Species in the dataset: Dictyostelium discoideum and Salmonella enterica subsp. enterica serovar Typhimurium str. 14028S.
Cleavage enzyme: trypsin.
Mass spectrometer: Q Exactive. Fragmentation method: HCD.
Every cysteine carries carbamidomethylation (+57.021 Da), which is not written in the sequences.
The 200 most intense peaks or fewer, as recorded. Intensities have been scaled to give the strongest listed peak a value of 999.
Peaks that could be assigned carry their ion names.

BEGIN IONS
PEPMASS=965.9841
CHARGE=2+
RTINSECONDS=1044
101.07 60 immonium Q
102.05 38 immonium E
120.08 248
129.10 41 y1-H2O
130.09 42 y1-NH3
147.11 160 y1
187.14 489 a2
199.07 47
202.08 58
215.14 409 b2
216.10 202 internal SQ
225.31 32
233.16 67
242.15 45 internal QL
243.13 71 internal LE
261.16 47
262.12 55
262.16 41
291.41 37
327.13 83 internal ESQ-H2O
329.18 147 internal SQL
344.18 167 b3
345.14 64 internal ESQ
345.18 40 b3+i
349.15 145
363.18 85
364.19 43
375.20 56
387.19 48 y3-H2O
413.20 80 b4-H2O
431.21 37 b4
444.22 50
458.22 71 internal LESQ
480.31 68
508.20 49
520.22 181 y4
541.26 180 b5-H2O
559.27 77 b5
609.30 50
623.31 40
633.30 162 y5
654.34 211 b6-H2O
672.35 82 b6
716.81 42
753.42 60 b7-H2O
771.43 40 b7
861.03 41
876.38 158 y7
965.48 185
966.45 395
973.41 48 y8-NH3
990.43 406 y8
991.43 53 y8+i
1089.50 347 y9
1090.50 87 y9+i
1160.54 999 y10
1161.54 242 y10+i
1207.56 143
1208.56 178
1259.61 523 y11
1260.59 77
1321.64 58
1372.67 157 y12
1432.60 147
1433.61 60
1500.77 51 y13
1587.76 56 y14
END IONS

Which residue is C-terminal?
Lysine, symbol K.

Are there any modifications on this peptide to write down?
None to report.

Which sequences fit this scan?
TLESQLVAVNNELDEEK - firm

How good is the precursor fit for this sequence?
Theoretical m/z = 965.9838, thus error = +0.3 ppm.

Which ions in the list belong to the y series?
y1, y4, y5, y7, y8, y9, y10, y11, y12, y13 and y14.